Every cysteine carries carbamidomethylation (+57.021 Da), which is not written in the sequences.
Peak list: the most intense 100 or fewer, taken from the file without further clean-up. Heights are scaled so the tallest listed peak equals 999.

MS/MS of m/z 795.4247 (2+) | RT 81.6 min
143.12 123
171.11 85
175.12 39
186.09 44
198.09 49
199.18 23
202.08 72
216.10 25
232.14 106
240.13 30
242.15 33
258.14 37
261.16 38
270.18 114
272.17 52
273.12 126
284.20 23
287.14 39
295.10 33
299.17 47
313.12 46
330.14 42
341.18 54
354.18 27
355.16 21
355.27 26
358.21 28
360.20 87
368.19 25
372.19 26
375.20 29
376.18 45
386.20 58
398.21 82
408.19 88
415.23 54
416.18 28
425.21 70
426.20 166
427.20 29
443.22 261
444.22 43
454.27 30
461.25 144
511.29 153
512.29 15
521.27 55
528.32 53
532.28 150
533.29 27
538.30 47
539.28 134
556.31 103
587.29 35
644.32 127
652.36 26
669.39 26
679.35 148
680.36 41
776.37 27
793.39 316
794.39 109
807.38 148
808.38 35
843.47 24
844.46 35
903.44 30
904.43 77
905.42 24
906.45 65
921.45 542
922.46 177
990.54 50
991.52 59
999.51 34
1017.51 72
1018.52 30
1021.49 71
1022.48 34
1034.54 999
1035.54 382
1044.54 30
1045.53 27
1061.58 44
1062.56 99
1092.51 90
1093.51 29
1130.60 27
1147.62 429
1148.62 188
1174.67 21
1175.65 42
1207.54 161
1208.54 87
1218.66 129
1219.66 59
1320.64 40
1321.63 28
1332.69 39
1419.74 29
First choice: GLSNAILQNFATQGR (prob. 99%)
PTMs: none | Intensity explained: 70% | Cleavages seen: 13 of 14 | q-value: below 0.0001 | From protein: TonB-dependent receptor (F7D13_11040, A0ABX6EM50) | Order not shown by the fragments: G1-L2
Peaks accounted for: a(2) 143.12, b(2) 171.11, y(1) 175.12, int NA 186.09, int SN 202.08, y(2) 232.14, b(3)-H2O 240.13, int LQ 242.15, b(3) 258.14, int SNA 273.12, int NAI 299.17, b(4)-H2O 354.18, b(4)-NH3 355.16, y(3) 360.20, b(4) 372.19, int LSNA 386.20, a(5) 415.23, b(5)-H2O 425.21, b(5)-NH3 426.20, b(5)-NH3 M+1 427.20, b(5) 443.22, y(4)-NH3 444.22, y(4) 461.25, a(6) 528.32, y(5) 532.28, y(5) M+1 533.29, b(6)-H2O 538.30, b(6)-NH3 539.28, b(6) 556.31, b(7)-NH3 652.36, b(7) 669.39, y(6) 679.35, y(6) M+1 680.36, y(7)-NH3 776.37, y(7) 793.39, y(7) M+1 794.39, y(8)-H2O 903.44, y(8)-NH3 904.43, y(8) 921.45, y(8) M+1 922.46, y(9)-NH3 1017.51, y(9)-NH3 M+1 1018.52, y(9) 1034.54, y(9) M+1 1035.54, y(10)-NH3 1130.60, y(10) 1147.62, y(10) M+1 1148.62, y(11) 1218.66, y(11) M+1 1219.66, y(12) 1332.69, y(13) 1419.74
Apparently also in the isolation window: GSAAELAFANALVNNK (2+, m/z 795.42): b(3) 216.10, y(2) 261.16, b(4) 287.14, y(3) 375.20, b(5) 416.18, y(8) 843.47, y(9) 990.54, y(10) 1061.58

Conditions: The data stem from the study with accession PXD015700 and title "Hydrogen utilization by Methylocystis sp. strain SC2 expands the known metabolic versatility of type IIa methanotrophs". Source species: Methylocystis hydrogenophila. Recorded for this sample: strain: SC2; material: cells. The enzyme used for digestion was trypsin. MS used: Q Exactive.